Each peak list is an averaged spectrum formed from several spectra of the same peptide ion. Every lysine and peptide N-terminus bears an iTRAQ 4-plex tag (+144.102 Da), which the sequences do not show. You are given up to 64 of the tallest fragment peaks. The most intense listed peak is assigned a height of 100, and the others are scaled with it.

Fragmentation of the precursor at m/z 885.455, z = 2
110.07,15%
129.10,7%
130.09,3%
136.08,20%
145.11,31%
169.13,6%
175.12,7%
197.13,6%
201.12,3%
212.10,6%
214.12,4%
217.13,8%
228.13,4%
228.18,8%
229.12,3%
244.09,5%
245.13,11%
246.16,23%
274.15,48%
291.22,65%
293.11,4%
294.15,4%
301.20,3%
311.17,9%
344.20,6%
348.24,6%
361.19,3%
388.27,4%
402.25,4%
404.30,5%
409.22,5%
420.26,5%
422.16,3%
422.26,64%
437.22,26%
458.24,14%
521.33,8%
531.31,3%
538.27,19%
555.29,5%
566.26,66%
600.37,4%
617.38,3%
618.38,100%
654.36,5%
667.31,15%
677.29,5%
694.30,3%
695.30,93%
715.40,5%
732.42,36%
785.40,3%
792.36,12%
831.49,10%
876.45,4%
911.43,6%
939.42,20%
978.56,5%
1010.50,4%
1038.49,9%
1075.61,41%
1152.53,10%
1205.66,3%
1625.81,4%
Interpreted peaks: y1 (291.22), y2 (422.26), y3 (521.33), y4 (618.38), y5 (732.42), y6 (831.49), y7 (978.56), y8 (1075.61), b1 (274.15), b2 (437.22), b3 (566.26), b4 (695.30), b5 (792.36), b6 (939.42), b7 (1038.49), b8 (1152.53), y4-H2O (600.37), y5-NH3 (715.40), b4-H2O (677.29), a1 (246.16), a2 (409.22), a3 (538.27), a4 (667.31), a6 (911.43), a7 (1010.50), precursor-H2O²⁺ (876.45), internal-PV-CO (169.13), internal-PV (197.13), internal-NP (212.10), internal-VN (214.12), internal-PF-CO (217.13), internal-PF (245.13), internal-YE (293.11), internal-VNP (311.17), internal-PFV (344.20), internal-FVN (361.19), internal-YEE (422.16), internal-PFVN (458.24), internal-PFVNP (555.29), internal-PFVNPV (654.36), Imm-Y (136.08), intact tag (145.11)
Proposed peptide: EYEEPFVNPVMK (99%)
PTMs: only the fixed ones; Chemical formula: C76[13C]6H124N16[15N]2O23S; Calculated monoisotopic mass: 1768.8949 Da; Explained intensity: 89%; Bond coverage: 11 of 11; Residues the ladder does not order: none

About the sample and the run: Biological source: Plasmodium falciparum. The fragmentation method was HCD.